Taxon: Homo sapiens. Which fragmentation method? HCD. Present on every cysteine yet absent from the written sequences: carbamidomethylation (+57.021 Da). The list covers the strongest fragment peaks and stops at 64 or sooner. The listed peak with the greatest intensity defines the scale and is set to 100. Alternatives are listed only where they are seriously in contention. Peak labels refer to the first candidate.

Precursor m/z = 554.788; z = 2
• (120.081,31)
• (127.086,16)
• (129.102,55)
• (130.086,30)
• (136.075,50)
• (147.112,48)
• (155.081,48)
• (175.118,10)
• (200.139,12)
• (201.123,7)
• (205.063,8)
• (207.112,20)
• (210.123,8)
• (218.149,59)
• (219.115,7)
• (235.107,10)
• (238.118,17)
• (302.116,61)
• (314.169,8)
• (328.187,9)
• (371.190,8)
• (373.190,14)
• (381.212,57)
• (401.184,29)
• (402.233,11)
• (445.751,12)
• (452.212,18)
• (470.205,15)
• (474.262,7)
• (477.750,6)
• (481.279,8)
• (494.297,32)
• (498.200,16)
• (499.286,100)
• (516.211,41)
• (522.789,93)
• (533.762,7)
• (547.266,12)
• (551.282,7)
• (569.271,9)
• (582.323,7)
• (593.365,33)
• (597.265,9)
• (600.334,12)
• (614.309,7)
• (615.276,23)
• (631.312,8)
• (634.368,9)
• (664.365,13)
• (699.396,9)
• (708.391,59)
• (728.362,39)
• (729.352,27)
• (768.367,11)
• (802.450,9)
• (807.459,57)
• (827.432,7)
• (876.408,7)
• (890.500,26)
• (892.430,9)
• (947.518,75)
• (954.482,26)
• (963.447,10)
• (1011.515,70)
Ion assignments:
  127.086 a2
  129.102 y1-H2O
  130.086 y1-NH3
  136.075 immonium Y
  147.112 y1
  155.081 b2
  200.139 y2-H2O
  201.123 y2-NH3
  205.063 int(GM(ox))
  207.112 int(YA-CO)
  218.149 y2
  235.107 int(YA)
  238.118 b3-CH4SO
  302.116 b3
  314.169 int(VDV)
  328.187 int(DVL)
  373.190 a4
  381.212 y3
  401.184 b4
  445.751 y8-CH4SO^2
  452.212 b5-CH4SO
  477.750 y8^2
  494.297 y4
  498.200 b5-H2O
  516.211 b5
  522.789 p-CH4SO^2
  551.282 b6-CH4SO
  593.365 y5
  597.265 b6-H2O
  615.276 b6
  664.365 b7-CH4SO
  708.391 y6
  728.362 b7
  807.459 y7
  827.432 b8-CH4SO
  890.500 y8-CH4SO
  947.518 y9-CH4SO
  1011.515 y9
Sequences that fit:
1. PGM(ox)VDVLYAK - confident
PTMs: oxidation on M3
Calculated mass: 1107.5634 Da
Bond coverage: 9 of 9
Protein: Activating signal cointegrator 1 complex subunit 1 (ASCC1, Q8N9N2)
Location: 259-268
Organism: Homo sapiens
Measured neutral mass: 1107.561 Da